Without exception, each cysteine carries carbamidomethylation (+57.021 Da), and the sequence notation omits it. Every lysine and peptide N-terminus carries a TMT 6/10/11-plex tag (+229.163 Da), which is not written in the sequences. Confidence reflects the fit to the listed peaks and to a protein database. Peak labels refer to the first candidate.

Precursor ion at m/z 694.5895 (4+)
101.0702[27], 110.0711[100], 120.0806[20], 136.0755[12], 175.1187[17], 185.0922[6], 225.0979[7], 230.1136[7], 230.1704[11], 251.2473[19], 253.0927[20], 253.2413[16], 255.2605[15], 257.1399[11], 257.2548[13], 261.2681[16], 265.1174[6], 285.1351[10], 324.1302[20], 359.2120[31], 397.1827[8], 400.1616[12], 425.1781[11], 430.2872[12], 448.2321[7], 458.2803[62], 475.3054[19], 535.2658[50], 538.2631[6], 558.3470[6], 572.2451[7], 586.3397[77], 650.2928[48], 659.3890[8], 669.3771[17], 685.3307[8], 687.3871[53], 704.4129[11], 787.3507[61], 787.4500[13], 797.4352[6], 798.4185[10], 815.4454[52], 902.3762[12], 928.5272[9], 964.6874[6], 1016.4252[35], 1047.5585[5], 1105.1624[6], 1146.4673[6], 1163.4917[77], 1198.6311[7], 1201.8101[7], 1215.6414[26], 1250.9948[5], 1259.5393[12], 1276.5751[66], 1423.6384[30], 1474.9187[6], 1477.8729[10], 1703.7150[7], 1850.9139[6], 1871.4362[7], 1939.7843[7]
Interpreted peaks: 175.1187 y1 +R | 448.2321 y3 +CL | 535.2658 y4 +S | 650.2928 y5 +D | 787.3507 y6 +H | 902.3762 y7 +D | 1016.4252 y8 +N | 1163.4917 y9 +F | 1276.5751 y10 +L | 1423.6384 y11 +F | 359.2120 b1 +E | 458.2803 b2 +V | 586.3397 b3 +Q | 687.3871 b4 +T | 815.4454 b5 +Q | 928.5272 b6 +L | 1215.6414 b9 +TAD | 1146.4673 y9-NH3 | 1259.5393 y10-NH3 | 669.3771 b4-H2O | 797.4352 b5-H2O | 798.4185 b5-NH3 | 430.2872 a2 | 558.3470 a3 | 659.3890 a4 | 787.4500 a5 | 225.0979 DH-CO internal | 230.1136 QT internal | 253.0927 DH internal | 257.1399 HF-CO internal | 285.1351 HF internal | 324.1302 ADH internal | 400.1616 DHF internal | 425.1781 TADH internal | 101.0702 immonium Q | 110.0711 immonium H | 120.0806 immonium F | 230.1704 cleaved tag
Best match: EVQTQLTADHFLFNDHDSCLR (99%)
Mods: only the fixed ones | Calculated mass: 2774.3285 Da | Precursor mass error: +0.1 ppm | Explained intensity: 81% | Bonds covered: 17 of 20 | From protein: Creatine kinase (MGAL_10B074657, A0A8B6CKS3) | Protein's organism: Mytilus galloprovincialis | Neutral mass: 2774.329 Da | Residues the ladder does not order: T7-D9, C19-L20

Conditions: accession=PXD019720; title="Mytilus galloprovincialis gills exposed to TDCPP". The specimen is from Mytilus galloprovincialis. The sample: run type: fraction series; material: gills; mixed conditions: control, solvent control (acetone) and TDCPP 10 µg/L at 7 and 28 days; extract: high pH reversed-phase peptide fraction; fraction: fraction 5. The protein sample was treated with trypsin for digestion. Source instrument: LTQ Orbitrap Elite.